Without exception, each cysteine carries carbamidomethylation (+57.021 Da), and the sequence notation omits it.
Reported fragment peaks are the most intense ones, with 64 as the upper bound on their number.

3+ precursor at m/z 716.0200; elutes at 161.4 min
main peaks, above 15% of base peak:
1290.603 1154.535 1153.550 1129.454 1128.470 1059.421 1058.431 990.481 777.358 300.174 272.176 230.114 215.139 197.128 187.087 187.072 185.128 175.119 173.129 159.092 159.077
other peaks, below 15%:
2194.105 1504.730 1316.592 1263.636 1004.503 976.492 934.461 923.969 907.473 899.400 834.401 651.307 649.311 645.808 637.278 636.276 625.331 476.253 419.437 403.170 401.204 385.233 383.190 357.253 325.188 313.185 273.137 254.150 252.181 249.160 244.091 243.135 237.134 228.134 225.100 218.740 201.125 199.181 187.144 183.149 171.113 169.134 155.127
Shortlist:
- DALTQINVHYGGVQNLCSR picked at isotope +1	0.75
- DALTQIN[Deamidated]VHYGGVQNLCSR	0.05
- DALTQ[Deamidated]INVHYGGVQNLCSR	0.05
Source protein: Plasma membrane calcium-transporting ATPase 4 (ATP2B4, P23634)
Organism: Homo sapiens
Fragment matches, taking the likeliest candidate: 175.12 y1 +R, 649.31 y5, 990.48 y9, 1153.55 y10 +Y, 1290.60 y11 +H, 645.81 y11(2+), 187.07 b2 +DA, 401.20 b4 +LT, 383.19 b4-H2O, 159.08 a2

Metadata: The biological source of the sample is Homo sapiens. The proteins were cleaved with trypsin. Peptide fragmentation: HCD.